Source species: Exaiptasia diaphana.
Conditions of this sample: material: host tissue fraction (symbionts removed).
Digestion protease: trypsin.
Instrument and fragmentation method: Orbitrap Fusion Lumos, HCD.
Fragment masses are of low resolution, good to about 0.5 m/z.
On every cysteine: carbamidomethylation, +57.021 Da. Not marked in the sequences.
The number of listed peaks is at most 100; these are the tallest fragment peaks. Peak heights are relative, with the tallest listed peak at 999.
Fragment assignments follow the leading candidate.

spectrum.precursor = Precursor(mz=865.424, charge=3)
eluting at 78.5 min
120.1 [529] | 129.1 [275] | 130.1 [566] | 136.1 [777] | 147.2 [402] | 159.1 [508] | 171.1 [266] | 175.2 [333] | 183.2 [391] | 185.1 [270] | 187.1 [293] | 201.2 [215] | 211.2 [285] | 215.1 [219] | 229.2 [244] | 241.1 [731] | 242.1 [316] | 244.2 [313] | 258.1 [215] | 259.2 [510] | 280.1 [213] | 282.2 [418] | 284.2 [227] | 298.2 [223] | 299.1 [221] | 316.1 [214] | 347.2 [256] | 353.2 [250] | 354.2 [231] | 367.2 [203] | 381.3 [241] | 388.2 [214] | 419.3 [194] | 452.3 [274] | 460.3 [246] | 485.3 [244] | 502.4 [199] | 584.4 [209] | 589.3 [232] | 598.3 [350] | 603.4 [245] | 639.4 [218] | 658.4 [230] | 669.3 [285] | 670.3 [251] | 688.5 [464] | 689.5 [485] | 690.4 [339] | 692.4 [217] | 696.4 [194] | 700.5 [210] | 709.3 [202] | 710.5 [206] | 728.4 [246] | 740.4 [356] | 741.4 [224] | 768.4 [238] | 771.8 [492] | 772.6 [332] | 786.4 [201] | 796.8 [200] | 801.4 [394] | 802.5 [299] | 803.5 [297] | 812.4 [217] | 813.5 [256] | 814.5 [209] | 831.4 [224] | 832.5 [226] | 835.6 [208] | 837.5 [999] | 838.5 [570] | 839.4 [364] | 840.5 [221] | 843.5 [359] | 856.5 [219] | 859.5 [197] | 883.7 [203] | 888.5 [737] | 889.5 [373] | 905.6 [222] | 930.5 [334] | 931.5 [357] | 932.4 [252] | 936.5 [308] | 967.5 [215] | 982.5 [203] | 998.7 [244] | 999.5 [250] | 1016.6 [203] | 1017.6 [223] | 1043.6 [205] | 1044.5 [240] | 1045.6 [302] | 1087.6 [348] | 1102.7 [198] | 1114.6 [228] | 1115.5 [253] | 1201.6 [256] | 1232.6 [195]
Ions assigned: 147.2 y1, 347.2 y3, 460.3 y4, 589.3 y5, 831.4 y7, 888.5 y8, 1016.6 y9, 1087.6 y10, 1201.6 y11, 740.4 y13^2, 130.1 b1, 259.2 b2, 388.2 b3, 485.3 b4, 598.3 b5, 669.3 b6, 768.4 b7, 129.1 y1-18, 700.5 y6-17, 241.1 b2-18, 688.5 b12-18^2, 930.5 b17-18^2, 1115.5 b10 or b20-18^2, 859.5 precursor-18^3, 136.1 Y immonium, 889.5 y8 M+1
Best match: [Acetyl]-SEEPIAVALYDYNAQGNQELSIK (confidence 99%)
Theoretical neutral mass: 2593.2548 Da
Explained intensity: 31%
Bond coverage: 17 of 22
Protein's organism: Exaiptasia diaphana
Order taken from the database: A8-Y10, D11-Y12, N17-Q18, S21-I22